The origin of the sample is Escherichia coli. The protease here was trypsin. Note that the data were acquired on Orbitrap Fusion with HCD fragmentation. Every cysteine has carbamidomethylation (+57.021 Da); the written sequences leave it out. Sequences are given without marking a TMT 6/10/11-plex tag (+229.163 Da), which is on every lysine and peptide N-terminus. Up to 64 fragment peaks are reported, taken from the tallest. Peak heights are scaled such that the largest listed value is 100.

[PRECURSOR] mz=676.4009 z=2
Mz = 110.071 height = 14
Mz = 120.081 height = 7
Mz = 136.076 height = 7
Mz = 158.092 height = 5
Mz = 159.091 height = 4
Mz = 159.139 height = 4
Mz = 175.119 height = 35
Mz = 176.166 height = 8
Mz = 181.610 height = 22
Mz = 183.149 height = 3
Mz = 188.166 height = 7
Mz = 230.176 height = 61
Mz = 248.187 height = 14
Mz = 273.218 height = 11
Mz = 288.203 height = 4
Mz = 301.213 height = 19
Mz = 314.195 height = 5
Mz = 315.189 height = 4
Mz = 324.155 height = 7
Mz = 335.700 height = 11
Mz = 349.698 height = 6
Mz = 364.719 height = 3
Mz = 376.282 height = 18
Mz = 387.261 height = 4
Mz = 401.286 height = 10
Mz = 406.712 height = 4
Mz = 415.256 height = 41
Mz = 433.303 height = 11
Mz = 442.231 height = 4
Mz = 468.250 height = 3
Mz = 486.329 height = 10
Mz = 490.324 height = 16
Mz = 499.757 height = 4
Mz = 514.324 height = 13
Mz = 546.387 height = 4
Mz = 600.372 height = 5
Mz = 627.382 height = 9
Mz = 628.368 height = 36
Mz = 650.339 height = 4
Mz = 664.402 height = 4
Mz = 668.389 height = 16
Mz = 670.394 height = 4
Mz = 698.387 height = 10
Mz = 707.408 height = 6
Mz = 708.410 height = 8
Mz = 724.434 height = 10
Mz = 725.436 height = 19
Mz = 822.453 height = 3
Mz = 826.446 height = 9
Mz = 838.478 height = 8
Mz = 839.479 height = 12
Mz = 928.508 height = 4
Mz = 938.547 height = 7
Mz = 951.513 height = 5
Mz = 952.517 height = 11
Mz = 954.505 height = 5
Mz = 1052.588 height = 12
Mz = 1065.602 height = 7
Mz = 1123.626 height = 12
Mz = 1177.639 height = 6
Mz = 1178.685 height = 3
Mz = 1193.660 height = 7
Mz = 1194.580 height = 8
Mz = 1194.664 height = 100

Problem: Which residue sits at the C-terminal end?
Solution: It is arginine (R).

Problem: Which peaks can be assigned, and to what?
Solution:
ion	m/z
b2+	415.256
b4+	628.368
y1+	175.119
b3+	514.324
y6+	724.434
y3+	401.286
a3+	486.329
y5+	627.382
y7+	838.478
int. PPE	324.155
b5-H2O+	707.408
y5++	314.195
y1-NH3+	158.092
b7+	951.513
a2+	387.261
y2+	288.203

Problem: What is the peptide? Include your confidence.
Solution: ANVNPPELLR (99%)

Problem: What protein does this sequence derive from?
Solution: Putative acyl-CoA dehydrogenase AidB (aidB, P33224), residues 62 to 71.

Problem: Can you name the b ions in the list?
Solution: b2, b3, b4 and b7.